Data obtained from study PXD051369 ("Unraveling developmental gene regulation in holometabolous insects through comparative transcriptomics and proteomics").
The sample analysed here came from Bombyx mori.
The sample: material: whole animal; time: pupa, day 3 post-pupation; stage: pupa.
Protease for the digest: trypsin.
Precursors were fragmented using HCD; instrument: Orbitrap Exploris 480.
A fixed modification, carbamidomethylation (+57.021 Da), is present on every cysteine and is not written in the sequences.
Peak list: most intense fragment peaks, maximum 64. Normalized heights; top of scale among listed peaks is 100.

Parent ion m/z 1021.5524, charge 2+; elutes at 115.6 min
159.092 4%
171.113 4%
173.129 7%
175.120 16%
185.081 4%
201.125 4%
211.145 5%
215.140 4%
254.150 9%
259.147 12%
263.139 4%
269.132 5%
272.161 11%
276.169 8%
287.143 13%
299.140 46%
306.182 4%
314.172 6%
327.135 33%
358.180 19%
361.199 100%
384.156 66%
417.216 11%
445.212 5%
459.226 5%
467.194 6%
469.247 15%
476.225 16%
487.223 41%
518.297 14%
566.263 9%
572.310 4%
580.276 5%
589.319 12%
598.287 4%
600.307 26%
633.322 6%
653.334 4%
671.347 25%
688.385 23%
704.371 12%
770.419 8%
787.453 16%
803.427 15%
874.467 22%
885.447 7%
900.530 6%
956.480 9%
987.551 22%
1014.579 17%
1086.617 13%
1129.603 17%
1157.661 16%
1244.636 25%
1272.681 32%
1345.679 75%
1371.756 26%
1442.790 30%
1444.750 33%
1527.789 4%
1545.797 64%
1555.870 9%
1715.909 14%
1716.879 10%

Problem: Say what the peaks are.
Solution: 175.120: y1, 259.147: a2, 269.132: b2-H2O, 276.169: y2, 287.143: b2, 314.172: int(AEI), 358.180: b3, 459.226: a4, 487.223: b4, 518.297: y4, 572.310: a5, 600.307: b5, 633.322: y5, 653.334: b6-H2O, 671.347: b6, 704.371: y6, 770.419: b7, 803.427: y7, 874.467: y8, 885.447: b8, 956.480: b9, 987.551: y9, 1086.617: y10, 1157.661: y11, 1272.681: y12, 1371.756: y13, 1442.790: y14, 1555.870: y15

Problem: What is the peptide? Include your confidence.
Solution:
* [Delta:H(2)C(2)]-LM[Oxidation]AEIAVDAVLAVADLETR [90%]

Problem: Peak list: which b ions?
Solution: b2, b3, b4, b5, b6, b7, b8 and b9.

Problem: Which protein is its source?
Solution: T-complex protein 1 subunit epsilon (101743807, A0A8R1WPM8), residues 185 to 203.